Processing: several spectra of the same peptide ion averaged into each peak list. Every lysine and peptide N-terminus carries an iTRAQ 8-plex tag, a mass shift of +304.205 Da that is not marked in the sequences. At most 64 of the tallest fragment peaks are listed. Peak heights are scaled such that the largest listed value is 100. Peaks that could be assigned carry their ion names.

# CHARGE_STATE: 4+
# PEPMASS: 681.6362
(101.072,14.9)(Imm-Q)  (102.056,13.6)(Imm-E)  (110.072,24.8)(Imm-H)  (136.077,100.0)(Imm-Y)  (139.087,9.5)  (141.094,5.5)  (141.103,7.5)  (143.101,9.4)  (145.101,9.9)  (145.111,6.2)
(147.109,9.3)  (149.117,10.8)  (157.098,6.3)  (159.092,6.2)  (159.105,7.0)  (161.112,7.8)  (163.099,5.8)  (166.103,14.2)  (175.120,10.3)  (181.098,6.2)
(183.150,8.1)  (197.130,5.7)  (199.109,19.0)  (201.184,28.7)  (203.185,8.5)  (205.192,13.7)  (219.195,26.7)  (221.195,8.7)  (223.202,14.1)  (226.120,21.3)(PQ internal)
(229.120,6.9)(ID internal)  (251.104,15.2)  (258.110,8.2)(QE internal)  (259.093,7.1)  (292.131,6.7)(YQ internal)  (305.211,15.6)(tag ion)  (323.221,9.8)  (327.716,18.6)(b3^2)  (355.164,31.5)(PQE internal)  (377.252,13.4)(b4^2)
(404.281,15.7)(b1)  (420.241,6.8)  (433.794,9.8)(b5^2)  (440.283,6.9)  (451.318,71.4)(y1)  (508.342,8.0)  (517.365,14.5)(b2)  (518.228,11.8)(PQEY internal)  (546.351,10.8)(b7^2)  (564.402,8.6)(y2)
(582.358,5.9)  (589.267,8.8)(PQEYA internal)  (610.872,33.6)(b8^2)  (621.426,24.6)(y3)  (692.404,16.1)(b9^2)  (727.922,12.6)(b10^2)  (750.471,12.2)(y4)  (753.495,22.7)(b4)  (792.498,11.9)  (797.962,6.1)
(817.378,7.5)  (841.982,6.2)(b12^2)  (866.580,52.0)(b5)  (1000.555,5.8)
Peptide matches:
* VLHVIPQEYAIDYQEGIK (confidence 0.99)
Modified residues: only the fixed ones; Explained intensity: 63%; Bond coverage: 14 of 17; Source protein: Cell division protein FtsA (ftsA, P0ABH0); Organism: Escherichia coli

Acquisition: organism=Escherichia coli. Which fragmentation method? HCD.